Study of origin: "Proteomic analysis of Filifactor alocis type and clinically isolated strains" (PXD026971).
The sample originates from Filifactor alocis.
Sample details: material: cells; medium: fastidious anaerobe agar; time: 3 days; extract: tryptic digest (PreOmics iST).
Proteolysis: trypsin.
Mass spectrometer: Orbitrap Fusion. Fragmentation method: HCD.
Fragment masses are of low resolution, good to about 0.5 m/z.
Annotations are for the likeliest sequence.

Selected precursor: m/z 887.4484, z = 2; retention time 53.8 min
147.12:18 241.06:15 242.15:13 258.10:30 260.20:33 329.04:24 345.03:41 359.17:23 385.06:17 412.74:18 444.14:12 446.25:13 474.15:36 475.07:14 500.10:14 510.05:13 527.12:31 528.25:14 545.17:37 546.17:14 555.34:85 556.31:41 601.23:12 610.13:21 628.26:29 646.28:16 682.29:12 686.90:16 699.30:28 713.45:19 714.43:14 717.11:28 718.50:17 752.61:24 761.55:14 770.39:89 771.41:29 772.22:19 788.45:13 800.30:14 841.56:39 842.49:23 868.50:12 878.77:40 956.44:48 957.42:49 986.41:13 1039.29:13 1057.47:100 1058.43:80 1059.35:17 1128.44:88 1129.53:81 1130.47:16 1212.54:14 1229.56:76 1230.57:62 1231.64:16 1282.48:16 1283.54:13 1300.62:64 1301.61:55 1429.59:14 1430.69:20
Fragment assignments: 147.12 -> y1; 260.20 -> y2; 359.17 -> y3; 555.34 -> y5; 713.45 -> y7; 770.39 -> y8; 841.56 -> y9; 956.44 -> y10; 1057.47 -> y11; 1128.44 -> y12; 1229.56 -> y13; 1300.62 -> y14; 1429.59 -> y15; 345.03 -> b3; 474.15 -> b4; 545.17 -> b5; 646.28 -> b6; 717.11 -> b7; 1212.54 -> y13-NH3; 527.12 -> b5-H2O; 628.26 -> b6-H2O; 699.30 -> b7-H2O; 800.30 -> b8-H2O; 986.41 -> b10-H2O; 878.77 -> prec-H2O 2+; 475.07 -> b4 isotope; 528.25 -> b5-H2O isotope; 546.17 -> b5 isotope; 556.31 -> y5 isotope; 771.41 -> y8 isotope; 842.49 -> y9 isotope; 1058.43 -> y11 isotope; 1230.57 -> y13 isotope; 1301.61 -> y14 isotope
Top candidate: TDQEATATDAGGTPVVLK (99%)
PTMs: none; Calculated monoisotopic mass: 1772.8792 Da; Source protein: Lipoprotein (HMPREF0389_01457, D6GTL9); Residues: 25-42; Organism: Filifactor alocis; Residues whose order the peaks leave open: T1-Q3, G12-T13, P14-V15